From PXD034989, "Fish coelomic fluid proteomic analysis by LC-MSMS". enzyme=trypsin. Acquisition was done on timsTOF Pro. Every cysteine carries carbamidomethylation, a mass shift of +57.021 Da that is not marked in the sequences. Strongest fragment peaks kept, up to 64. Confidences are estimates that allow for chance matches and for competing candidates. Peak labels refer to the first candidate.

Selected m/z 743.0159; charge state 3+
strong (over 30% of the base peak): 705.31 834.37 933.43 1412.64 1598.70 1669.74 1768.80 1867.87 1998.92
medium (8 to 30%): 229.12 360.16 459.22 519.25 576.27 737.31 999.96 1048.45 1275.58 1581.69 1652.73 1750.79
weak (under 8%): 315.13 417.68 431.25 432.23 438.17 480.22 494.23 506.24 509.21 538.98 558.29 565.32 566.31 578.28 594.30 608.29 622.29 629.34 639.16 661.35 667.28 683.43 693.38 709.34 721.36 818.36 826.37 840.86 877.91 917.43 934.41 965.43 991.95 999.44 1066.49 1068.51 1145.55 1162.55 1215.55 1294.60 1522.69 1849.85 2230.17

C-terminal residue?
Arginine, symbol R.

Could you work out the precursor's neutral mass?
(m/z − 1.00728) × 3 = 2226.026 Da.

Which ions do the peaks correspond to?
519.25 -> y4, 576.27 -> y5 +G, 705.31 -> y6 +E, 834.37 -> y7 +E, 417.68 -> y7++, 933.43 -> y8 +V, 1048.45 -> y9 +D, 1275.58 -> y11 +NI, 1412.64 -> y12 +H, 1598.70 -> y14 +GE, 1669.74 -> y15 +A, 1768.80 -> y16 +V, 1867.87 -> y17 +V, 1998.92 -> y18 +M, 999.96 -> y18++, 229.12 -> b2 +DL, 360.16 -> b3 +M, 459.22 -> b4 +V, 558.29 -> b5 +V, 629.34 -> b6 +A, 1066.49 -> b10, 1294.60 -> b12 +ID, 826.37 -> b15++ +VEE, 1581.69 -> y14-NH3, 1652.73 -> y15-NH3, 1750.79 -> y16-H2O, 1849.85 -> y17-H2O, 1162.55 -> b11-NH3, 438.17 -> internal GEHN, 480.22 -> internal HNID, 494.23 -> internal EHNI

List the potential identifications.
#1 DLMVVAGEHNIDVEEGSEQR	0.99

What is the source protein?
trypsin (GSONMT00050264001, A0A060XWZ8, Oncorhynchus mykiss), residues 237 to 256; it is shared, with other genes numbering 5.